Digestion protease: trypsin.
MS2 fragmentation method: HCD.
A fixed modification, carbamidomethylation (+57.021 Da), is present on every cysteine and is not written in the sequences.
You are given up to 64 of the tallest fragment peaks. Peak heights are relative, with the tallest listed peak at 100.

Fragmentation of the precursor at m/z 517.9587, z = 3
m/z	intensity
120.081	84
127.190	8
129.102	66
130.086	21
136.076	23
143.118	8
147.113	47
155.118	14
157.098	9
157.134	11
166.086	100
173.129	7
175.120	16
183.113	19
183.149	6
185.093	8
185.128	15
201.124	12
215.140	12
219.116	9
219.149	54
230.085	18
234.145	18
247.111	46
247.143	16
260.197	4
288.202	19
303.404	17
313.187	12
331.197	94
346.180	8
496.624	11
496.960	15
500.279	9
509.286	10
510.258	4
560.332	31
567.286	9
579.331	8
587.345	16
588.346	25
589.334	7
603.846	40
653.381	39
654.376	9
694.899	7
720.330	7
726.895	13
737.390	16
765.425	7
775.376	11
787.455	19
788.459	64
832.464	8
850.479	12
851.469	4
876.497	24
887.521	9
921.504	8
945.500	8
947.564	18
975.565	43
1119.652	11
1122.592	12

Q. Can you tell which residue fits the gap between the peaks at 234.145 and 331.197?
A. The spacing of 97.052 matches proline (P), whose residue mass is 97.053.

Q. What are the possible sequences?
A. VM[+15.9949]VSPPRVEPIPSK - 99%

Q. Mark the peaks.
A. 129.102 (y1-H2O), 130.086 (y1-NH3), 147.113 (y1), 157.098 (y3-H2O^2+), 183.113 (b2-CH4SO), 219.116 (a2), 234.145 (y2), 247.111 (b2), 313.187 (y3-H2O), 331.197 (y3), 346.180 (b3), 496.624 (precursor-CH4SO^3+), 496.960 (precursor-CH4SO^3+ iso1), 560.332 (y10^2+), 603.846 (y11^2+), 653.381 (y12^2+), 694.899 (y13-CH4SO^2+), 726.895 (y13^2+), 1119.652 (y10)

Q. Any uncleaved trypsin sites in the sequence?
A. Yes, 1; the enzyme did not cut after R7.